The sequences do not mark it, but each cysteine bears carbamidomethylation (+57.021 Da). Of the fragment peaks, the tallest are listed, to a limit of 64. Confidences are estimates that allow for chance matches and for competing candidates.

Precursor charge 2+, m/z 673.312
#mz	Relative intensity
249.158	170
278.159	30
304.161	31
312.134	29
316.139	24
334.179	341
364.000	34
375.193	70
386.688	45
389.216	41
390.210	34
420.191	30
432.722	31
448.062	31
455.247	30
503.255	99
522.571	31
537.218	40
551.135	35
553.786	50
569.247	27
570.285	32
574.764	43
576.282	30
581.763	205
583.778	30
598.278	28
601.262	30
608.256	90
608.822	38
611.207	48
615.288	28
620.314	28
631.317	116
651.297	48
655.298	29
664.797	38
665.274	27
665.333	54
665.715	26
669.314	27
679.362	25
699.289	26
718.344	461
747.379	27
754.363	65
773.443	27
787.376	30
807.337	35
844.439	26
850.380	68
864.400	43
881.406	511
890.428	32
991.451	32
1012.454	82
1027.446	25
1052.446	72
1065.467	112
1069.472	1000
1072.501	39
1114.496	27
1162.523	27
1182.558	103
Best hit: YIGMYSQQAER
ID confidence: 99%
Mods: none; Molecular formula: C58H88N16O19S; Theoretical neutral mass: 1344.6132 Da; Intensity explained: 61%; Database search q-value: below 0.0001; Protein: Prominin 2 (LOC115194040, A0A674C9C0); Order not fixed by the main ion series: E10-R11
Peak assignments:
a2	249.16
y2	304.16
b3	334.18
y3	375.19
y4	503.26
y5	631.32
precursor-NH3^2	664.80
y6	718.34
y7-NH3	864.40
y7	881.41
y8	1012.45
y9-NH3	1052.45
y9	1069.47
y10	1182.56

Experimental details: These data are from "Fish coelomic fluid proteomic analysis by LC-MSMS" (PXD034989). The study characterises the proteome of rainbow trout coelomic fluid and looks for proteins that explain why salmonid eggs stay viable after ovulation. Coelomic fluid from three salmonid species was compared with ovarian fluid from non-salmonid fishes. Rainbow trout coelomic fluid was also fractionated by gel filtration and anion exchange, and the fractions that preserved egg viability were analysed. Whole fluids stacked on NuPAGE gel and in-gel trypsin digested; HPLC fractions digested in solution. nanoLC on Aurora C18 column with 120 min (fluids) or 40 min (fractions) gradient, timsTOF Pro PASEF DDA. Protein digestion was performed with trypsin. MS used: timsTOF Pro.